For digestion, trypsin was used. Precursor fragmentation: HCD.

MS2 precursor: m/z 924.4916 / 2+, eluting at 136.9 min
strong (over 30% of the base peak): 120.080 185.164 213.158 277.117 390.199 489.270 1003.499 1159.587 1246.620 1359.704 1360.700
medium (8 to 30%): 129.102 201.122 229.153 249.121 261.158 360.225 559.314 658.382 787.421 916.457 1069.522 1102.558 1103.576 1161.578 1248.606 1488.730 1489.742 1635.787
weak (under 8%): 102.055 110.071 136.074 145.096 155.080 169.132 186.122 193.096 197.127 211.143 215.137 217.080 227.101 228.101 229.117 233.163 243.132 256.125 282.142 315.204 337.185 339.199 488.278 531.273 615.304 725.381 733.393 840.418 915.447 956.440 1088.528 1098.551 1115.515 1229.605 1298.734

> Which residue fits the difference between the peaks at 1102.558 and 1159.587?
The two peaks differ by 57.029; this matches glycine (G), residue mass 57.021.

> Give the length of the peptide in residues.
A total of 17 residues.

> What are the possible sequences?
1. VLFEISGVSEEVAREAL - 99%

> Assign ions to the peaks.
| m/z | ion |
|---|---|
| 102.055 | imm. E |
| 120.080 | imm. F |
| 185.164 | a2 |
| 201.122 | IS internal |
| 213.158 | b2 |
| 215.137 | EI-CO internal |
| 217.080 | SE internal |
| 229.117 | EV internal |
| 233.163 | LF-CO internal |
| 243.132 | EI internal |
| 249.121 | FE-CO internal |
| 261.158 | LF internal |
| 277.117 | FE internal |
| 360.225 | b3 |
| 390.199 | LFE internal |
| 488.278 | y4 |
| 489.270 | b4 |
| 559.314 | y5 |
| 615.304 | y12-NH3^2 |
| 658.382 | y6 |
| 787.421 | y7 |
| 916.457 | y8 |
| 1003.499 | y9 |
| 1102.558 | y10 |
| 1159.587 | y11 |
| 1229.605 | y12-NH3 |
| 1246.620 | y12 |
| 1359.704 | y13 |
| 1360.700 | b13 |
| 1488.730 | y14 |
| 1489.742 | y14 isotope |
| 1635.787 | y15 |